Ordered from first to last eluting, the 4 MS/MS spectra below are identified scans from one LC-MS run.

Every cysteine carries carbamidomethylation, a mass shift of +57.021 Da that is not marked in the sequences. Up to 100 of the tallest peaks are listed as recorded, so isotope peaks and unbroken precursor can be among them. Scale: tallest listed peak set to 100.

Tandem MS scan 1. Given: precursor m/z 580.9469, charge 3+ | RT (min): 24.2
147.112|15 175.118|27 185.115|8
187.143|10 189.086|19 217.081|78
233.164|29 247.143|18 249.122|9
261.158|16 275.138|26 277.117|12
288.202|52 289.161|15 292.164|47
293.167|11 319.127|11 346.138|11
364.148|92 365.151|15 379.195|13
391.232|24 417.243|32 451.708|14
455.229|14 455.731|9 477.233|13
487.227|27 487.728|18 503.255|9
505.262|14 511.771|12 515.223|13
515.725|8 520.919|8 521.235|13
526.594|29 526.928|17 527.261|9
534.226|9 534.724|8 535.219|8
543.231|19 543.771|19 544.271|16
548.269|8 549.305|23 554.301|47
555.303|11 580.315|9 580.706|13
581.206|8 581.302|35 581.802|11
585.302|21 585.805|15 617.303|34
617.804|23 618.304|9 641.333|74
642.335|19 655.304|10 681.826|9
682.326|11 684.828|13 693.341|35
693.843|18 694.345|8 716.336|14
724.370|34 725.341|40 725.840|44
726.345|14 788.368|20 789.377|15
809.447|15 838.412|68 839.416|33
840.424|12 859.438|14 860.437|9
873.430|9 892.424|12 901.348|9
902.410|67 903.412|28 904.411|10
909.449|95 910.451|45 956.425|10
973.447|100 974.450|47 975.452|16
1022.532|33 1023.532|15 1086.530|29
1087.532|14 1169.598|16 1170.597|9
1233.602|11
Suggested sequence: YKSEFLANM(+15.99)SHELR (confident)
Order not shown by the fragments: none
Matched peaks: 175.118 [y1] | 189.086 [SE-CO internal] | 217.081 [SE internal] | 233.164 [FL-CO internal] | 249.122 [EF-CO internal] | 261.158 [FL internal] | 275.138 [b2-NH3] | 277.117 [EF internal] | 288.202 [y2] | 292.164 [b2] | 293.167 [b2 iso1] | 346.138 [SEF-H2O internal] | 364.148 [SEF internal] | 365.151 [SEF internal iso1] | 379.195 [b3] | 417.243 [y3] | 451.708 [y7^2+] | 455.229 [y8-CH4SO^2+] | 455.731 [y8-CH4SO^2+ iso1] | 477.233 [b8^2+] | 487.227 [y8^2+] | 487.728 [y8^2+ iso1] | 511.771 [y9-CH4SO^2+] | 526.594 [y13^3+] | 526.928 [y13^3+ iso1] | 527.261 [y13^3+ iso2] | 543.771 [y9^2+] | 544.271 [y9^2+ iso1] | 554.301 [y4] | 555.303 [y4 iso1] | 585.302 [y10-CH4SO^2+] | 585.805 [y10-CH4SO^2+ iso1] | 617.303 [y10^2+] | 617.804 [y10^2+ iso1] | 618.304 [y10^2+ iso2] | 641.333 [y5] | 642.335 [y5 iso1] | 655.304 [b5] | 681.826 [y11^2+] | 682.326 [y11^2+ iso1] | 693.341 [y12-CH4SO^2+] | 693.843 [y12-CH4SO^2+ iso1] | 694.345 [y12-CH4SO^2+ iso2] | 716.336 [y12-H2O^2+] | 724.370 [y6-CH4SO] | 725.341 [y12^2+] | 725.840 [y12^2+ iso1] | 726.345 [y12^2+ iso2] | 788.368 [y6] | 789.377 [y6 iso1] | 838.412 [y7-CH4SO] | 839.416 [y7-CH4SO iso1] | 840.424 [y7-CH4SO iso2] | 902.410 [y7] | 903.412 [y7 iso1] | 904.411 [y7 iso2] | 909.449 [y8-CH4SO] | 910.451 [y8-CH4SO iso1] | 956.425 [y8-NH3] | 973.447 [y8] | 974.450 [y8 iso1] | 975.452 [y8 iso2] | 1022.532 [y9-CH4SO] | 1023.532 [y9-CH4SO iso1] | 1086.530 [y9] | 1087.532 [y9 iso1] | 1169.598 [y10-CH4SO] | 1170.597 [y10-CH4SO iso1] | 1233.602 [y10]

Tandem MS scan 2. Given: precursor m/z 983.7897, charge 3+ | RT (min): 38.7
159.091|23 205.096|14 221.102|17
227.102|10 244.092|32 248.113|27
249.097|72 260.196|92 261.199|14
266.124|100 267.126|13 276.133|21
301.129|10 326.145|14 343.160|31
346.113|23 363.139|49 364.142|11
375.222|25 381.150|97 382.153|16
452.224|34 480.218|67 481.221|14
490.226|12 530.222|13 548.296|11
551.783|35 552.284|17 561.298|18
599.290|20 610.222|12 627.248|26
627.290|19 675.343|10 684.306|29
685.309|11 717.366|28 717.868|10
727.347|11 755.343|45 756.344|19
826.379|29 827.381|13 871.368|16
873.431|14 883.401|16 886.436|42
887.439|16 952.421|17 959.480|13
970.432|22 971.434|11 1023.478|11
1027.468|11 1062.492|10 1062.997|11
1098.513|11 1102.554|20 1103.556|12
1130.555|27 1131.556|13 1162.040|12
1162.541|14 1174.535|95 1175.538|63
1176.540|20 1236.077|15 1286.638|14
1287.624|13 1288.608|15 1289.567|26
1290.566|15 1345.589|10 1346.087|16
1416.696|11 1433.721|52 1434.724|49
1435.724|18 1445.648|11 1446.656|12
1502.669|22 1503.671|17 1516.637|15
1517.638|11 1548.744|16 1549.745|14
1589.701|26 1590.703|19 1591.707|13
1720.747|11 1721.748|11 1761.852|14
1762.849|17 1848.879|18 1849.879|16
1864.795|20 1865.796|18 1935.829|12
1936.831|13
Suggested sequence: HQDVFGAAGSMSGGVDFRPFPNNWDIK (confident)
Order not shown by the fragments: H1-Q2, G13-V15, F17-R18, P19-F20, P21-N22, I26-K27
Matched peaks: 159.091 [imm. W] | 205.096 [FG internal] | 244.092 [QD internal] | 248.113 [b2-H2O] | 249.097 [b2-NH3] | 260.196 [y2] | 261.199 [y2 iso1] | 266.124 [b2] | 267.126 [b2 iso1] | 276.133 [FGA internal] | 301.129 [NW internal] | 326.145 [PNN internal] | 343.160 [QDV internal] | 363.139 [b3-H2O] | 364.142 [b3-H2O iso1] | 375.222 [y3] | 381.150 [b3] | 382.153 [b3 iso1] | 452.224 [a4] | 480.218 [b4] | 481.221 [b4 iso1] | 490.226 [QDVF internal] | 548.296 [FRPF internal] | 561.298 [y4] | 599.290 [a5] | 627.248 [PNNWD internal] | 627.290 [b5] | 675.343 [y5] | 684.306 [b6] | 685.309 [b6 iso1] | 717.366 [y11^2+] | 717.868 [y11^2+ iso1] | 727.347 [a7] | 755.343 [b7] | 756.344 [PFPNNW internal] | 826.379 [b8] | 827.381 [b8 iso1] | 883.401 [b9] | 886.436 [y7] | 887.439 [y7 iso1] | 952.421 [b10-H2O] | 970.432 [b10] | 971.434 [b10 iso1] | 1062.492 [y19^2+] | 1062.997 [y19^2+ iso1] | 1130.555 [y9] | 1131.556 [y9 iso1] | 1162.040 [y22^2+] | 1162.541 [y22^2+ iso1] | 1345.589 [b25^2+] | 1346.087 [b25^2+ iso1] | 1416.696 [y11-NH3] | 1433.721 [y11] | 1434.724 [y11 iso1] | 1435.724 [y11 iso2] | 1516.637 [b16] | 1517.638 [b16 iso1] | 1548.744 [y12] | 1549.745 [y12 iso1] | 1761.852 [y15] | 1762.849 [y15 iso1] | 1848.879 [y16] | 1849.879 [y16 iso1]

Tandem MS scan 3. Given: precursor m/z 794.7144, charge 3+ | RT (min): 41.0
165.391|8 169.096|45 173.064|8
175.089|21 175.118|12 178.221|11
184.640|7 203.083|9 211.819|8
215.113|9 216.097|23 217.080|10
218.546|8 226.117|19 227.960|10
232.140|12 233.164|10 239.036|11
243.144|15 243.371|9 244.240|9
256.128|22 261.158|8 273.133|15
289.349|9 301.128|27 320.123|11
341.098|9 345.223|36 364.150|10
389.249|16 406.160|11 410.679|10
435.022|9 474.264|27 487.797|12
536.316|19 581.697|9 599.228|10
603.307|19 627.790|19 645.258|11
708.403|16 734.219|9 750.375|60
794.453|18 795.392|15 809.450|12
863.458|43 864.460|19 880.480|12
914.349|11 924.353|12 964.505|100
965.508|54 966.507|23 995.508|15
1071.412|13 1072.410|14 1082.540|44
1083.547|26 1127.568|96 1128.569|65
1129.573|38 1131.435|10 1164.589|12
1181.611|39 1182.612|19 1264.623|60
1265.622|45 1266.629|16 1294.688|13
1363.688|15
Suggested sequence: MAGNFGFDTFIVSDATATFNKK (probable)
Order not shown by the fragments: M1-A2, G3-F10, A17-T18, N20-K22
Matched peaks: 175.089 [a2] | 203.083 [b2] | 320.123 [GFD internal] | 364.150 [FDT internal] | 389.249 [y3] | 536.316 [y4] | 708.403 [y6] | 809.450 [y7] | 863.458 [y8-NH3] | 864.460 [y8-NH3 iso1] | 880.480 [y8] | 924.353 [b9-NH3] | 995.508 [y9] | 1071.412 [b10-NH3] | 1072.410 [b10-NH3 iso1] | 1082.540 [y10] | 1083.547 [y10 iso1] | 1164.589 [y11-NH3] | 1181.611 [y11] | 1182.612 [y11 iso1] | 1294.688 [y12]

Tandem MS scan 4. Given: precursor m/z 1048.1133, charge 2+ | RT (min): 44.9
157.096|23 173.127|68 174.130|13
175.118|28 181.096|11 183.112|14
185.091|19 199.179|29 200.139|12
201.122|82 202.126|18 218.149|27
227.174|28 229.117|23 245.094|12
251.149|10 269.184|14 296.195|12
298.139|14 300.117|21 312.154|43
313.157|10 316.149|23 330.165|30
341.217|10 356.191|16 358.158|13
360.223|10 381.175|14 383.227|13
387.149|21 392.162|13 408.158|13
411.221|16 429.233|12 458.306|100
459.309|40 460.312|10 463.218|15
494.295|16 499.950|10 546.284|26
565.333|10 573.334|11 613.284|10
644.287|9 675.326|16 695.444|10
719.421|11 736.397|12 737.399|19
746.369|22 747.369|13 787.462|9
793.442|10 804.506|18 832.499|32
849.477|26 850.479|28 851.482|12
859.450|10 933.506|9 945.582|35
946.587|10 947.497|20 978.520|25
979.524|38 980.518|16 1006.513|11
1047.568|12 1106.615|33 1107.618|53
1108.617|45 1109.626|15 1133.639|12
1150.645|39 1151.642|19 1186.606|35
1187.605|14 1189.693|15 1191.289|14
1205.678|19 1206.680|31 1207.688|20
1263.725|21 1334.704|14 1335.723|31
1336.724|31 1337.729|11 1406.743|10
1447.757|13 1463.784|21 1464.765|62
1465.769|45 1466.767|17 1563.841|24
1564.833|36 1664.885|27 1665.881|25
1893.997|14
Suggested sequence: IILQNLHLPFIGIEYIAK (probable)
Order not shown by the fragments: L3-L6, P9-F10, G12-E14, Y15-I16, A17-K18
Matched peaks: 199.179 [a2] | 200.139 [y2-H2O] | 201.122 [y2-NH3] | 202.126 [y2-NH3 iso1] | 218.149 [y2] | 227.174 [b2] | 494.295 [y4] | 565.333 [b5-NH3] | 695.444 [b6] | 793.442 [y7] | 804.506 [a7] | 832.499 [b7] | 945.582 [b8] | 946.587 [b8 iso1] | 1150.645 [y10] | 1151.642 [y10 iso1] | 1189.693 [b10] | 1263.725 [y11]
Probably co-isolated: SIDLTVEEVKELYDLGIR, charge 2, m/z 1046.55; its peaks: 175.118 [y1] | 316.149 [b3] | 429.233 [b4] | 458.306 [y4] | 573.334 [y5] | 736.397 [y6] | 849.477 [y7] | 978.520 [y8] | 1106.615 [y9] | 1205.678 [y10]

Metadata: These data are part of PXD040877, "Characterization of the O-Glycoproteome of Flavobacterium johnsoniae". Sample organism: Flavobacterium johnsoniae UW101. The study characterises the O-glycoproteome of the gliding Bacteroidota bacterium Flavobacterium johnsoniae, identifying glycosylation sites and the major glycan structure. Cells were fractionated into membrane (cell envelope), soluble and culture fluid fractions. Each fraction was separated by SDS-PAGE into 12 bands and analysed. Sample details: strain: UW101; material: soluble fraction; extract: SDS-PAGE gel bands, trypsin digest. The peptides come from proteins digested with trypsin. The peptides were measured on Orbitrap Fusion Lumos.